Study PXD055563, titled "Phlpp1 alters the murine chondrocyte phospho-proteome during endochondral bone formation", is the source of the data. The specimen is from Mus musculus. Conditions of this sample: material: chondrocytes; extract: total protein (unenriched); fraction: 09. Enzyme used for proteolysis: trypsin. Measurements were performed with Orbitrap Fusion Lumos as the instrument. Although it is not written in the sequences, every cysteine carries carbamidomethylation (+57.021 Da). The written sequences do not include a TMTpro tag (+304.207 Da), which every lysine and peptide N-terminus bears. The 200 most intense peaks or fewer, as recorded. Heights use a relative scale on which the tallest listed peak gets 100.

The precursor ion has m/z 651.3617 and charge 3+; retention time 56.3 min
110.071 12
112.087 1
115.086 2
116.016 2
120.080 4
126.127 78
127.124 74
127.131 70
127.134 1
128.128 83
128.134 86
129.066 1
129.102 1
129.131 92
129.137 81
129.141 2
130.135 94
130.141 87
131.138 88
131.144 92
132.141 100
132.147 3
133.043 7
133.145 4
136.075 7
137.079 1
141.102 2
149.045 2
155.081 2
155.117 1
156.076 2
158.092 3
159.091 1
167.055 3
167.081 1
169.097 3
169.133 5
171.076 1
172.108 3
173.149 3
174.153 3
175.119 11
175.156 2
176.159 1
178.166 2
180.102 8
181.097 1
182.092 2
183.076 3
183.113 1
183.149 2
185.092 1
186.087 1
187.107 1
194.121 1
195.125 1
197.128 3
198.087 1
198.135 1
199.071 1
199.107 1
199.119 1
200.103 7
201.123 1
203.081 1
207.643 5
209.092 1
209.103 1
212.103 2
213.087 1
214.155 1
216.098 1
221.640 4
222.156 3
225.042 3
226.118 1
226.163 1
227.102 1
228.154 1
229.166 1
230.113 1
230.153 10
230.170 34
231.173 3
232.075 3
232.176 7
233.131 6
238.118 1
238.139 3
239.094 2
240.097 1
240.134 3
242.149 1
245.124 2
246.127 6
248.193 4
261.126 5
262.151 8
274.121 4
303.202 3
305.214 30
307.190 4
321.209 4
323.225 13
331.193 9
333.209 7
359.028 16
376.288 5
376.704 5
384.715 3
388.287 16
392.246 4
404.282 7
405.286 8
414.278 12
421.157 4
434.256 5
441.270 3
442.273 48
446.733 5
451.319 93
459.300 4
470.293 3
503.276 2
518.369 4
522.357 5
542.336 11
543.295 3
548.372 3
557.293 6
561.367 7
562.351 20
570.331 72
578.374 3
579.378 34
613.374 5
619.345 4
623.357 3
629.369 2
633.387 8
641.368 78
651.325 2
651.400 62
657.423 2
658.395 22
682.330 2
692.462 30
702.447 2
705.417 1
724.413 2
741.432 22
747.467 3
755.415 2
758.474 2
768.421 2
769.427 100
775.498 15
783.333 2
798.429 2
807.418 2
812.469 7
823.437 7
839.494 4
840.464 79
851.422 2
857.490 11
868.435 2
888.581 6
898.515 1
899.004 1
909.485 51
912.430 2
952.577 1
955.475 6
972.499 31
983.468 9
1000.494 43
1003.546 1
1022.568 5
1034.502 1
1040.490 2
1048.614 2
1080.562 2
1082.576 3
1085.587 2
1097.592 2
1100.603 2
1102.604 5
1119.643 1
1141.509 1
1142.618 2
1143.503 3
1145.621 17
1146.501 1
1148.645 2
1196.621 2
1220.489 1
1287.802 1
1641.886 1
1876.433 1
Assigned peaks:
- y1, 451.319
- y1++, 226.163
- y2, 579.378
- y3, 692.462
- y4, 839.494
- y5, 952.577
- b1, 442.273
- b1++, 221.640
- b2, 570.331
- b3, 641.368
- b4, 769.427
- b5, 840.464
- b6, 1000.494
- b7++, 557.293
- y2-H2O, 561.367
- y2-NH3, 562.351
- y4-CH4SO, 775.498
- y5-CH4SO, 888.581
- y6-CH4SO, 1048.614
- y7-CH4SO, 1119.643
- b3-H2O, 623.357
- b4-NH3++, 376.704
- b5-NH3, 823.437
- b6-NH3, 983.468
- b8-CH4SO, 1196.621
- a1, 414.278
- a2, 542.336
- a3, 613.374
- a4, 741.432
- a5, 812.469
- a6, 972.499
- QA-CO internal, 172.108
- QA internal, 200.103
- LQ-CO internal, 214.155
- AC internal, 232.075
- LM(ox)-CO internal, 233.131
- LQ internal, 242.149
- CL-CO internal, 246.127
- LM(ox) internal, 261.126
- CL internal, 274.121
- CLM(ox) internal, 421.157
- Imm-H, 110.071
- Imm-C(cam), 133.043
- cleaved tag, 305.214
- reporter ion, 126.127
- reporter ion, 127.124
- reporter ion, 127.131
- reporter ion, 127.134
- reporter ion, 128.128
- reporter ion, 128.134
- reporter ion, 129.131
- reporter ion, 129.137
- reporter ion, 129.141
- reporter ion, 130.135
- reporter ion, 130.141
- reporter ion, 131.138
- reporter ion, 131.144
- reporter ion, 132.141
- reporter ion, 132.147
- reporter ion, 133.145
Best match: HQAQACLM(ox)LQK
Probability correct: 99%
Modifications: oxidation on M8
Calculated mass: 1951.0629 Da
Error: +0.2 ppm
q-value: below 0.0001
Protein match: Myb-binding protein 1A (Mybbp1a, Q7TPV4)
Protein positions: 1023-1033
Neutral mass: 1951.063 Da
Order taken from the database: none